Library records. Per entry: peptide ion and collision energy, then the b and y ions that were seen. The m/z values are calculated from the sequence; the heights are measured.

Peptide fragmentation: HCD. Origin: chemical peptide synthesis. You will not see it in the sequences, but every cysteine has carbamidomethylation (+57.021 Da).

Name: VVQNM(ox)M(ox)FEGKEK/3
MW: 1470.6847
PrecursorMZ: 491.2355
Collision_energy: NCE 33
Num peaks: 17
147.113 100 y1+
199.144 83 b2+
276.155 49 y2+
327.203 7 b3+
404.250 12 y3+
442.713 10 y7++
461.272 85 y4+
516.230 22 y8++
573.252 59 y9++
588.281 54 b5+
590.314 56 y5+
637.281 100 y10++
686.815 54 y11++
737.383 44 y6+
884.418 27 y7+
1031.454 10 y8+
1145.497 20 y9+

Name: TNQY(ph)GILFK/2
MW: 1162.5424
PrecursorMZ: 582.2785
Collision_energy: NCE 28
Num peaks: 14
147.113 57 y1+
216.098 62 b2+
294.181 97 y2+
344.156 5 b3+
407.265 87 y3+
474.733 26 y7++
531.755 30 y8++
577.371 60 y5+
587.186 8 b4+
757.292 22 b6+
820.400 100 y6+
870.376 5 b7+
948.459 60 y7+
1062.502 20 y8+

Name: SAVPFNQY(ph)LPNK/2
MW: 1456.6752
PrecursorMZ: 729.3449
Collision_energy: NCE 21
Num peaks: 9
159.076 2 b2+
258.145 4 b3+
358.208 4 y3+
600.776 100 y9++
650.310 8 y10++
714.322 1 y5+
956.424 2 y7+
1100.481 2 b9+
1200.545 11 y9+

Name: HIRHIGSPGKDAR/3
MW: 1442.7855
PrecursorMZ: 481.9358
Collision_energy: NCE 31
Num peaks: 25
175.119 6 y1+
246.156 100 y2+
251.150 10 b2+
272.659 8 b4++
322.180 39 y6++
329.201 7 b5++
357.712 17 b6++
361.183 4 y3+
365.696 7 y7++
401.228 21 b7++
407.251 6 b3+
450.749 3 y9++
519.278 4 y10++
542.312 4 b10++
544.310 16 b4+
546.299 14 y5+
597.329 21 y11++
599.826 52 b11++
643.352 35 y6+
653.871 28 y12++
657.394 4 b5+
714.416 4 b6+
730.384 4 y7+
787.406 19 y8+
801.448 9 b7+

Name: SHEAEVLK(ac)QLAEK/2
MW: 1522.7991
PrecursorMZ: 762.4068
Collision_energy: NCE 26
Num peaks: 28
147.113 9 y1+
225.098 100 b2+
276.155 12 y2+
347.193 21 y3+
354.141 56 b3+
425.178 24 b4+
460.277 13 y4+
468.743 3 b8++
532.772 6 b9++
554.221 29 b5+
588.335 19 y5+
589.314 6 b10++
624.833 3 b11++
653.289 34 b6+
689.354 3 b12++
718.891 30 y12++
758.441 29 y6+
766.373 22 b7+
871.525 38 y7+
936.479 21 b8+
970.593 32 y8+
1064.537 15 b9+
1099.636 33 y9+
1170.673 63 y10+
1177.621 18 b10+
1248.658 14 b11+
1299.715 97 y11+
1377.701 9 b12+

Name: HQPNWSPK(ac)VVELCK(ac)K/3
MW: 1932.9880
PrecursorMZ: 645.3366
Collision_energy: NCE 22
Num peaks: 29
147.113 4 y1+
266.125 7 b2+
317.218 2 y2+
332.154 2 b5++
375.670 6 b6++
409.726 11 y6++
459.260 4 y7++
477.249 9 y3+
509.249 20 b8++
558.783 23 b9++
590.333 15 y4+
592.839 100 y9++
608.317 11 b10++
636.355 16 y10++
663.300 11 b5+
672.838 6 b11++
719.376 23 y5+
729.395 3 y11++
750.332 33 b6+
818.444 34 y6+
834.943 4 y13++
847.385 1 b7+
894.448 3 b14++
917.512 22 y7+
1017.490 11 b8+
1087.618 3 y8+
1116.558 10 b9+
1184.671 16 y9+
1215.627 1 b10+

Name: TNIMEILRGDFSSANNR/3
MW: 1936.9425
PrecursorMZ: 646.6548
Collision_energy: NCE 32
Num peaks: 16
175.119 3 y1+
216.098 71 b2+
329.182 14 b3+
403.205 2 y3+
474.242 2 y4+
561.274 5 y5+
562.266 8 y10++
618.808 14 y11++
648.306 6 y6+
675.350 25 y12++
739.871 65 y13++
795.374 6 y7+
805.391 100 y14++
861.933 53 y15++
918.955 5 y16++
967.423 3 y9+

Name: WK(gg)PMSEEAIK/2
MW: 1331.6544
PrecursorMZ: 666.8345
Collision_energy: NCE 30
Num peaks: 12
147.113 3 y1+
260.197 1 y2+
331.234 2 y3+
429.224 17 b2+
452.726 3 y8++
460.277 2 y4+
573.795 5 y9++
676.351 3 y6+
807.392 2 y7+
904.444 100 y8+
1073.472 2 b8+
1146.582 2 y9+